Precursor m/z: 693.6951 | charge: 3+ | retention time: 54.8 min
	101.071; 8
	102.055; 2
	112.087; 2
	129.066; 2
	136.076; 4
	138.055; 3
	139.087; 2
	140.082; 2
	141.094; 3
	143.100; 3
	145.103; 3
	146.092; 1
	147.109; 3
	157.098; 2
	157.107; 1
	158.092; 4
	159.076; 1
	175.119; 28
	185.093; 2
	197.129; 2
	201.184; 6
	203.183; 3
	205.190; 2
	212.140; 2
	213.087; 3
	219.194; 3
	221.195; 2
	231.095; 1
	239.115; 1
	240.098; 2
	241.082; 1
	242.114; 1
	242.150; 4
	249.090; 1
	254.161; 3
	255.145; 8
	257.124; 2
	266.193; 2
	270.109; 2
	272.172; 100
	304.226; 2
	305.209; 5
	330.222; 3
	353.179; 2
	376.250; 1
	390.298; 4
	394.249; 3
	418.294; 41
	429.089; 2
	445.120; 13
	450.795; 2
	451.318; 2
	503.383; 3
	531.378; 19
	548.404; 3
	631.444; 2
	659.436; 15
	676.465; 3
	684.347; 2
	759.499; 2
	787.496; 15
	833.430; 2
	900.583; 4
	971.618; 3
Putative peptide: [+304.2054]-LLQQLAM[+15.9949]TGTEEGDPR
Estimated probability: 99%
PTMs: an iTRAQ 8-plex tag on the N-terminus and oxidation on M7 | Monoisotopic mass: 2078.0621 Da | Backbone bonds with an ion: 8 of 15 | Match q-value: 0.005 | Source protein: GTPase activating protein and VPS9 domains 1 (Gapvd1, A0A8I5Y674) | Neutral mass: 2078.063 Da | Order not shown by the fragments: M7-D14
Explained peaks: y(2) 272.172; b(1) 418.294; y(1) 175.119; b(2) 531.378; b(3) 659.436; b(4) 787.496; Q immonium 101.071; y(2)-NH3 255.145; whole tag 305.209; a(1) 390.298; y(1)-NH3 158.092; b(5) 900.583; int(LQ) 242.150; y(2)-H2O 254.161; b(6) 971.618; a(2) 503.383; int(DP) 213.087; int(GDP) 270.109; int(QQ) 257.124; a(4) 759.499; a(3) 631.444; R-NH3 immonium 112.087; E immonium 102.055; int(DP-CO) 185.093; int(TG) 159.076; int(TE) 231.095; y(1)-H2O 157.107; int(M[+15.9949]T) 249.090

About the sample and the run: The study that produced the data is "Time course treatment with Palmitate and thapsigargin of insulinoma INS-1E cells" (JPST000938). This one is from Rattus rattus. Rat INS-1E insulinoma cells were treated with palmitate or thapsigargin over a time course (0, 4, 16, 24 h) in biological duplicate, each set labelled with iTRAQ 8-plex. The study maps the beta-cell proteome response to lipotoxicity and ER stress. Recorded for this sample: material: INS-1E insulinoma cells; strain: INS-1E. Cleavage enzyme: trypsin. Acquired on LTQ Orbitrap Velos with HCD.